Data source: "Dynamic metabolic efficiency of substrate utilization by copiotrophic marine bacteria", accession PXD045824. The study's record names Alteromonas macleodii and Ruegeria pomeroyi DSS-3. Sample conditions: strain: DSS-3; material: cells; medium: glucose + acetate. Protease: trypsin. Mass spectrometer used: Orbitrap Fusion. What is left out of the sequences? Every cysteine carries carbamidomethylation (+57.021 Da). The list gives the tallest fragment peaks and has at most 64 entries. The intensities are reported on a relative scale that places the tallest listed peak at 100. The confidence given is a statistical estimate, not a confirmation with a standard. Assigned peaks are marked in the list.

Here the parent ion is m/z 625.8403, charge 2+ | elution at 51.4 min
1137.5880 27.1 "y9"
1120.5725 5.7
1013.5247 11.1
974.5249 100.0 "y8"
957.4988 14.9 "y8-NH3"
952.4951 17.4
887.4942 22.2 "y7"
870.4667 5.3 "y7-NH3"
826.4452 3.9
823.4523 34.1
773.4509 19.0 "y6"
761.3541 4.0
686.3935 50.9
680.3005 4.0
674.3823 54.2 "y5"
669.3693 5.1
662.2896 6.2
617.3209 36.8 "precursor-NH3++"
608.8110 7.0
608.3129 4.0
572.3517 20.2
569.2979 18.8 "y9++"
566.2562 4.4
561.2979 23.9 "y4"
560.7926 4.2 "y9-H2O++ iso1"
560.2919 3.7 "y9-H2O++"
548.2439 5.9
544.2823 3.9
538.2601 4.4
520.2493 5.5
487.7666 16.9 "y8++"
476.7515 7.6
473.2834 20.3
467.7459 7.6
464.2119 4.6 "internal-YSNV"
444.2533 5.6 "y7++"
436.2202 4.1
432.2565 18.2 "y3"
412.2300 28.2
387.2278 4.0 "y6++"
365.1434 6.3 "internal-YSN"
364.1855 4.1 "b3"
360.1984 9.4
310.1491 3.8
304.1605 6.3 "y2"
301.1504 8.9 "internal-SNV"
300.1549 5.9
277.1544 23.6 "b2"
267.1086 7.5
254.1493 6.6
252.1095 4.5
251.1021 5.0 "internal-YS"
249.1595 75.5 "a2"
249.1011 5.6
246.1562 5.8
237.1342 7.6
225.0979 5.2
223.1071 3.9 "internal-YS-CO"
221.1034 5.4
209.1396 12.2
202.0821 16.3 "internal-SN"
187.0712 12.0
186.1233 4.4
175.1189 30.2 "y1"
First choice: IYSNVLEKER [99%]
Mods: none
Molecular formula: C55H91N15O18
Precursor error: -0.5 ppm
Bonds covered: 9 of 9
Measured neutral mass: 1249.666 Da
Probably mixed in: EGIEHNVLNAR (2+, m/z 626.32): b2 187.0712, y2 246.1562, b3 300.1549, y3 360.1984, y4 473.2834, b5 566.2562, y5 572.3517, b6 680.3005, y6 686.3935, y7 823.4523, y8 952.4951